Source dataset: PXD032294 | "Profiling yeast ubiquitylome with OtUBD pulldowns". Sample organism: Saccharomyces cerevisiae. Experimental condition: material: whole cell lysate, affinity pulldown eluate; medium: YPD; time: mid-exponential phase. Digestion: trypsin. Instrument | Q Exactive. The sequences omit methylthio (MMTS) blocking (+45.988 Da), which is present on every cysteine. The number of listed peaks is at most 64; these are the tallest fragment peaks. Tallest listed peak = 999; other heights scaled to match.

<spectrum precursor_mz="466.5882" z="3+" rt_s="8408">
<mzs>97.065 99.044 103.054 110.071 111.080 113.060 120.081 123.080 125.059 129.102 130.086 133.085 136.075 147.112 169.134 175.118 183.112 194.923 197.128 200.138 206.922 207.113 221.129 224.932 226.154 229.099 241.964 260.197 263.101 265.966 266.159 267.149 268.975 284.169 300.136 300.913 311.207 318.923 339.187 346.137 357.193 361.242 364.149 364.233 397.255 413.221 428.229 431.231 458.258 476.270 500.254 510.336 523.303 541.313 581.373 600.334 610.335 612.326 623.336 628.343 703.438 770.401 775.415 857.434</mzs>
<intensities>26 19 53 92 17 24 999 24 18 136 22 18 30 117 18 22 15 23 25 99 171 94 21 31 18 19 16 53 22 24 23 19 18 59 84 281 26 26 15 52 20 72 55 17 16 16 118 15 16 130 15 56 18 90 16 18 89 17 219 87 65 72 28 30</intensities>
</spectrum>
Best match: KPMALSFFDTLK
Confidence in the match: very strong, 99%
Modifications: none
Share of listed intensity explained: 63%
Bond coverage: 10 of 11
Protein: Methylthioribulose-1-phosphate dehydratase (MDE1, P47095)
Position in protein: 146-157
Precursor neutral mass: 1396.743 Da
Order not fixed by the main ion series: K1-P2
Peak identities:
120.081: imm(F)
129.102: y(1)-18
130.086: y(1)-17
147.112: y(1)
226.154: b(2)
229.099: internal-PM
260.197: y(2)
263.101: internal-FD
300.136: internal-PMA
339.187: b(3)-18
346.137: internal-FDT-18
357.193: b(3)
361.242: y(3)
364.149: internal-FDT
413.221: internal-PMAL
428.229: b(4)
458.258: y(4)-18
476.270: y(4)
500.254: internal-PMALS
523.303: b(5)-18
541.313: b(5)
610.335: b(6)-18
623.336: y(5)
628.343: b(6)
770.401: y(6)
775.415: b(7)
857.434: y(7)